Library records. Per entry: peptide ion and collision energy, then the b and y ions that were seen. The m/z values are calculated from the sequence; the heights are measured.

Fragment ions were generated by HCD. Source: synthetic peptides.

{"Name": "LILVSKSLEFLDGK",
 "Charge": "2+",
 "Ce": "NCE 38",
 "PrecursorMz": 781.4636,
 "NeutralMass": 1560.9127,
 "mz": [147.113,204.134,227.175,319.161,340.259,432.245,562.303,579.314,668.380,708.356,724.922,821.440,908.472,1036.567,1123.599,1222.668,1335.752],
 "y": [0.180,0.310,1.000,0.220,0.260,0.090,0.070,0.180,0.020,0.100,0.020,0.070,0.200,0.080,0.280,0.110,0.070],
 "assignment": ["y1","y2","b2","y3","b3","y4","y10(2+)","y5","y12(2+)","y6","y13(2+)","y7","y8","y9","y10","y11","y12"]}

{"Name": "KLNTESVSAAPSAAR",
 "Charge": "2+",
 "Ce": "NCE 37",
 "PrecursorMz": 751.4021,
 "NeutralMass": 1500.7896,
 "mz": [175.119,242.186,246.156,317.193,356.229,404.225,457.277,501.278,572.315,586.320,643.352,673.352,730.384,772.420,829.453,916.485,1001.526,1045.527,1146.575,1260.618,1373.702],
 "y": [0.260,0.090,0.020,0.040,0.090,0.040,0.040,0.440,0.270,0.050,0.220,0.040,0.910,0.040,0.380,1.000,0.030,0.530,0.420,0.740,0.340],
 "assignment": ["y1","b2","y2","y3","b3","y4","b4","y5","y6","b5","y7","b6","y8","b7","y9","y10","b10","y11","y12","y13","y14"]}

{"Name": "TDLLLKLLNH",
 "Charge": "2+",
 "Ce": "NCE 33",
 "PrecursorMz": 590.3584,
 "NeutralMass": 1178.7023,
 "mz": [156.077,217.082,270.120,330.166,369.237,383.204,425.779,443.250,482.321,496.288,539.835,556.334,624.383,737.467,797.513,850.551,910.597,963.635],
 "y": [0.610,0.370,0.290,1.000,0.070,0.180,0.100,0.280,0.420,0.320,0.090,0.110,0.470,0.790,0.170,0.390,0.160,0.100],
 "assignment": ["y1","b2","y2","b3","y6(2+)","y3","y7(2+)","b4","y8(2+)","y4","y9(2+)","b5","y5","y6","b7","y7","b8","y8"]}

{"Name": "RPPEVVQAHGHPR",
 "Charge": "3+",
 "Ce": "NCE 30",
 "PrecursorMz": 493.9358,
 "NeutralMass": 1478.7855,
 "mz": [175.119,233.630,240.632,254.161,272.172,290.166,302.159,337.678,339.700,401.707,403.730,409.231,439.248,451.241,466.252,480.257,500.775,507.778,536.288,579.325,603.311,604.818,613.823,653.344,662.349,674.348,678.393,802.407,806.452,877.489,901.475,1014.548,1071.569,1226.639],
 "y": [0.090,0.020,0.010,0.070,0.350,0.020,0.640,0.160,0.140,0.070,0.150,0.200,0.090,0.080,1.000,0.320,0.070,0.140,0.160,0.660,0.680,0.170,0.130,0.040,0.460,0.540,0.550,0.290,0.290,0.470,0.050,0.010,0.020,0.010],
 "assignment": ["y1","y4(2+)","b4(2+)","b2","y2","b5(2+)","y5(2+)","y6(2+)","b6(2+)","y7(2+)","b7(2+)","y3","b8(2+)","y8(2+)","y4","b4","y9(2+)","b9(2+)","b10(2+)","b5","y5","b11(2+)","y11(2+)","b12(2+)","y12(2+)","y6","b6","y7","b7","b8","y8","b9","b10","y11"]}

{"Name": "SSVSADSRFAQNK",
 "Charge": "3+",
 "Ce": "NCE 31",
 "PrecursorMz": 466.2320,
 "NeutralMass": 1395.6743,
 "mz": [131.081,147.113,175.071,261.156,425.730,483.244,518.762,562.278,607.320,611.812,655.328,850.453,965.480,1036.517,1123.549],
 "y": [0.055,0.178,0.205,0.110,0.329,0.068,0.192,1.000,0.041,0.411,0.110,0.041,0.041,0.041,0.041],
 "assignment": ["y2(2+)","y1","b2","y2","y7(2+)","y8(2+)","y9(2+)","y10(2+)","y5","y11(2+)","y12(2+)","y7","y8","y9","y10"]}

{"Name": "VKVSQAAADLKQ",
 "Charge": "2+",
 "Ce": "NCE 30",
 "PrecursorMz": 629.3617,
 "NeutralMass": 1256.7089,
 "mz": [147.076,228.171,275.171,327.239,388.255,414.271,435.738,503.282,542.330,556.327,574.320,579.828,613.367,645.357,684.404,716.394,755.441,844.452,870.468,931.484,983.552,1030.553,1111.647],
 "y": [1.000,0.893,0.607,0.536,0.607,0.071,0.036,0.179,0.107,0.143,0.214,0.500,0.179,0.286,0.179,0.322,0.143,0.143,0.750,0.821,0.679,0.964,0.250],
 "assignment": ["y1","b2","y2","b3","y3","b4","b9(2+)","y4","b5","b11(2+)","y5","y11(2+)","b6","y6","b7","y7","b8","y8","b9","y9","b10","y10","b11"]}

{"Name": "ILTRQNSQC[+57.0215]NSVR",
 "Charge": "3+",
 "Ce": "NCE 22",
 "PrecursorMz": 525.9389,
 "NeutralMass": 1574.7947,
 "mz": [175.119,227.175,318.150,361.219,363.716,382.179,407.233,425.695,471.262,475.262,551.277,624.797,635.293,675.321,726.426,731.863,763.352,813.458,850.384,941.516],
 "y": [0.010,0.160,0.030,0.020,0.010,0.010,0.040,0.020,0.050,0.060,0.030,0.040,0.180,1.000,0.020,0.280,0.060,0.020,0.010,0.020],
 "assignment": ["y1","b2","y5(2+)","y3","b6(2+)","y6(2+)","b7(2+)","y7(2+)","b8(2+)","y4","b9(2+)","y10(2+)","y5","y11(2+)","b6","y12(2+)","y6","b7","y7","b8"]}

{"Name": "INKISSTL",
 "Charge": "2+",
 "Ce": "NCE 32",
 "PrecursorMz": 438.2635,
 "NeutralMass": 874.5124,
 "mz": [132.102,228.134,233.150,320.182,322.192,356.229,407.214,469.313,520.298,556.345,643.377,648.393,744.425,762.436],
 "y": [1.000,0.180,0.460,0.040,0.020,0.720,0.030,0.210,0.070,0.110,0.060,0.530,0.160,0.870],
 "assignment": ["y1","b2","y2","y3","b6(2+)","b3","y4","b4","y5","b5","b6","y6","b7","y7"]}

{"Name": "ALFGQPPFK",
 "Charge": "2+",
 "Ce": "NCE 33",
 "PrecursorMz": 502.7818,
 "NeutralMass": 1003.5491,
 "mz": [147.113,185.128,294.181,332.197,391.234,410.721,488.287,616.345,673.367,820.435],
 "y": [0.080,0.190,0.030,0.010,0.080,0.030,1.000,0.030,0.330,0.680],
 "assignment": ["y1","b2","y2","b3","y3","y7(2+)","y4","y5","y6","y7"]}

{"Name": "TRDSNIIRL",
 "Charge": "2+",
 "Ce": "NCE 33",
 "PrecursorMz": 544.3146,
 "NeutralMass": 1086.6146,
 "mz": [373.183,478.767,574.258,687.342,715.446,800.426,830.473],
 "y": [0.200,0.600,0.400,0.800,0.600,0.600,1.000],
 "assignment": ["b3","b8(2+)","b5","b6","y6","b7","y7"]}

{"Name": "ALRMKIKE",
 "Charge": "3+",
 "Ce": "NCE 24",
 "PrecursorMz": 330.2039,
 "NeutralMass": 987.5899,
 "mz": [148.060,171.118,185.128,276.155,300.686,341.230,357.228,389.239,402.742,421.276,459.284,472.270,517.334,600.365,713.449],
 "y": [0.160,0.070,0.040,0.220,0.030,0.190,0.040,0.150,0.500,0.170,1.000,0.070,0.060,0.160,0.130],
 "assignment": ["y1","b3(2+)","b2","y2","b5(2+)","b3","b6(2+)","y3","y6(2+)","b7(2+)","y7(2+)","b4","y4","b5","b6"]}

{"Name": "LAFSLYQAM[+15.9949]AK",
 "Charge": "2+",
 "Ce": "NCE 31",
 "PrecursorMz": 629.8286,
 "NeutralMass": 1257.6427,
 "mz": [147.113,185.128,218.150,332.197,365.185,419.229,420.718,436.222,532.313,537.768,564.281,727.344,840.428,927.460,1074.529,1145.566],
 "y": [0.320,0.580,0.090,0.130,0.140,0.120,0.060,0.270,0.030,0.110,0.390,1.000,0.420,0.670,0.380,0.150],
 "assignment": ["y1","b2","y2","b3","y3","b4","y7(2+)","y4","b5","y9(2+)","y5","y6","y7","y8","y9","y10"]}

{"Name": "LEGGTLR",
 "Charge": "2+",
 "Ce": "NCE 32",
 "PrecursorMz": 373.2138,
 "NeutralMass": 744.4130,
 "mz": [175.119,243.134,288.203,389.251,446.272,503.294,632.336],
 "y": [0.160,0.100,0.040,0.020,0.040,1.000,0.500],
 "assignment": ["y1","b2","y2","y3","y4","y5","y6"]}

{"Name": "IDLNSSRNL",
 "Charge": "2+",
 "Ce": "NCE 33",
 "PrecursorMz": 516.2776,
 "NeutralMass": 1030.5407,
 "mz": [132.102,229.118,246.145,342.202,393.709,402.246,459.736,489.278,576.310,630.309,690.353,786.410,803.437,900.453,918.464],
 "y": [0.250,0.640,0.030,0.050,0.040,0.040,0.020,0.220,0.640,0.030,1.000,0.110,0.720,0.100,0.770],
 "assignment": ["y1","b2","y2","b3","b7(2+)","y3","y8(2+)","y4","y5","b6","y6","b7","y7","b8","y8"]}